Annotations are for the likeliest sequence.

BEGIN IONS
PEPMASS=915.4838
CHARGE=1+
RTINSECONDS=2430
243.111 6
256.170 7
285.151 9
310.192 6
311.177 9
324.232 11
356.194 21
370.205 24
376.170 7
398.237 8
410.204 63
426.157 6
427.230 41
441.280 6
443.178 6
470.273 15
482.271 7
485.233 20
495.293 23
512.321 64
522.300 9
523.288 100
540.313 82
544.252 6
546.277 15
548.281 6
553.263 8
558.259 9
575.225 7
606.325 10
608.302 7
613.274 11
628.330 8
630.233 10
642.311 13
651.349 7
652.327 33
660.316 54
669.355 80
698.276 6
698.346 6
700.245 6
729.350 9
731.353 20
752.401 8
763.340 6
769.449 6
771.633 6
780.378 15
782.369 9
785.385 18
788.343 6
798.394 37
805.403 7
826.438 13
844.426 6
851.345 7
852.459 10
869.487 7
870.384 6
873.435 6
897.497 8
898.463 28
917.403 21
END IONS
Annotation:
y3+ 376.170
y5+ 546.277
y6+ 660.316
y7+ 731.353
y8+ 844.426
b3+ 256.170
b4+ 370.205
b5+ 427.230
b6+ 540.313
b7+ 669.355
b8+ 798.394
y6-H2O+ 642.311
y8-H2O+ 826.438
b5-NH3+ 410.204
b6-H2O+ 522.300
b6-NH3+ 523.288
b7-H2O+ 651.349
b7-NH3+ 652.327
b8-H2O+ 780.378
a6+ 512.321
precursor-NH3+ 898.463
internal-ANG 243.111
internal-NGI 285.151
internal-LANG 356.194
Suggested sequence: ALANGIEEV, confident, 99%
Mods: none
Elemental formula: C39H66N10O15
Mass error: +6.1 ppm
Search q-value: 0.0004
Taxon: Homo sapiens
Observed mass: 914.477 Da

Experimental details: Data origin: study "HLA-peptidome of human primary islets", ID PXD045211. Sampled organism(s): Homo sapiens. Sample details: material: pancreatic islets; clinical group: non-diabetic donor; treatment: none (untreated); extract: HLA class I-bound peptides (W6/32 immunoprecipitation). The experiment did not involve protease digestion of the sample. Data acquired on timsTOF SCP.